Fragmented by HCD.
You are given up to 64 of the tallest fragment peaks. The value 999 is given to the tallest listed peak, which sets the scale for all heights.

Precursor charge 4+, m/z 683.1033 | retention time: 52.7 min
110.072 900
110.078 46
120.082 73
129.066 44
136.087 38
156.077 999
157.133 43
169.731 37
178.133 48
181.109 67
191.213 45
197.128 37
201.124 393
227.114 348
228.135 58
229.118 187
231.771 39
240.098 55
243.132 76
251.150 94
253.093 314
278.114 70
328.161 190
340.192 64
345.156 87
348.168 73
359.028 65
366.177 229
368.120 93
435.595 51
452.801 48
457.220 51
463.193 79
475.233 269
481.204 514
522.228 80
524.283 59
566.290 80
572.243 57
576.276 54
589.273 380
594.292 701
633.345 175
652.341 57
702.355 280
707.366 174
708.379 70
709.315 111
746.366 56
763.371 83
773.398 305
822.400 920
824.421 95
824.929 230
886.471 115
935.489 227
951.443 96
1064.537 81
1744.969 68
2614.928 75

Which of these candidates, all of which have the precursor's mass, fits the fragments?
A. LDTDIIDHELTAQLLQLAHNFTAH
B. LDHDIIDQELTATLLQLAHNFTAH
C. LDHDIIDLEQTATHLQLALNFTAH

LDHDIIDLEQTATHLQLALNFTAH, choice C.

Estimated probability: 99%
Labelled peaks: 110.072 -> immonium H; 120.082 -> immonium F; 156.077 -> y1; 201.124 -> a2; 227.114 -> y2; 228.135 -> internal LN; 229.118 -> b2; 243.132 -> internal LE; 251.150 -> internal HL; 253.093 -> internal DH; 328.161 -> y3; 348.168 -> b3-H2O; 366.177 -> b3; 368.120 -> internal DHD; 457.220 -> y4-H2O; 463.193 -> b4-H2O; 475.233 -> y4; 481.204 -> b4; 566.290 -> a5; 572.243 -> y5-NH3; 576.276 -> b5-H2O; 589.273 -> y5; 594.292 -> b5; 702.355 -> y6; 707.366 -> b6; 773.398 -> y7; 822.400 -> b7; 824.421 -> y15-H2O 2+; 824.929 -> y15-NH3 2+; 886.471 -> y8; 935.489 -> b8; 1064.537 -> b9